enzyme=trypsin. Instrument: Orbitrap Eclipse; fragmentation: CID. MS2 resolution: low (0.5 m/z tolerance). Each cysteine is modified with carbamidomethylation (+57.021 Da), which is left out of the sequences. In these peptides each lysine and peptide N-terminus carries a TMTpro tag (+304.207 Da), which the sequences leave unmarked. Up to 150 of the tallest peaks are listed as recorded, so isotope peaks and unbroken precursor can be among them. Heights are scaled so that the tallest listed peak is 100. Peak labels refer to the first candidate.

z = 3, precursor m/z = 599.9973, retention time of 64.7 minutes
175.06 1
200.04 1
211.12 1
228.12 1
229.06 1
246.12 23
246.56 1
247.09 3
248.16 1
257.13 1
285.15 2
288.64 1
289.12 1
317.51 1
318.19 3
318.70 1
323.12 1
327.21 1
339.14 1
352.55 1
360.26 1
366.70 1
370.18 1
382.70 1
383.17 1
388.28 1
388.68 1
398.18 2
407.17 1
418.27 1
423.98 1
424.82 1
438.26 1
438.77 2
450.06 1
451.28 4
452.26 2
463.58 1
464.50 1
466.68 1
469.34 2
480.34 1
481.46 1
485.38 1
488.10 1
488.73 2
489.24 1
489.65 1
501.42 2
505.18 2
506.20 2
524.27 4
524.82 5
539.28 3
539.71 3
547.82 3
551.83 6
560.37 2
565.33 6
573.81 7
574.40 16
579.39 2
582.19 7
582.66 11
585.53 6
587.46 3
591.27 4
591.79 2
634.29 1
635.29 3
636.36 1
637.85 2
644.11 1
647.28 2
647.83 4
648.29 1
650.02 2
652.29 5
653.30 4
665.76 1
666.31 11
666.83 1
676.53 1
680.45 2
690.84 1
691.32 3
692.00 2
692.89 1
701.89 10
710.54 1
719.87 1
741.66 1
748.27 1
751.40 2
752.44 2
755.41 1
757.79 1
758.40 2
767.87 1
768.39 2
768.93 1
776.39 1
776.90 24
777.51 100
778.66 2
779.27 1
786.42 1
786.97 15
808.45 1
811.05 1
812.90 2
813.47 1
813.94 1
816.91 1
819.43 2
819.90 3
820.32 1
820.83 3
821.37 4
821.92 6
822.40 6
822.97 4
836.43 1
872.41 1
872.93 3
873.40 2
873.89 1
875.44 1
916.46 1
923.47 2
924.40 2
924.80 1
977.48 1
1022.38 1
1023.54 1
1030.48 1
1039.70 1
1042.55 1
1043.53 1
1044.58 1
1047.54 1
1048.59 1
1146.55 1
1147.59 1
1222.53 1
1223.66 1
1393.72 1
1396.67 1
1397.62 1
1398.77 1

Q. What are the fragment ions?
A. y2 (246.12), y5 (505.18), y6 (652.29), y8 (822.40), b7^2+ (524.27), b8^2+ (573.81), b9^2+ (647.83), b12^2+ (776.90), y6-NH3 (635.29), y6-NH3 isotope (636.36)

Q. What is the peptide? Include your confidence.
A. RDTVVTAVFSGDAR
Probability: 99%
Alternative assignments: n/a

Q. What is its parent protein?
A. Ig-like domain repeat protein (KY5_3740, A0A291QB17), residues 519 to 532.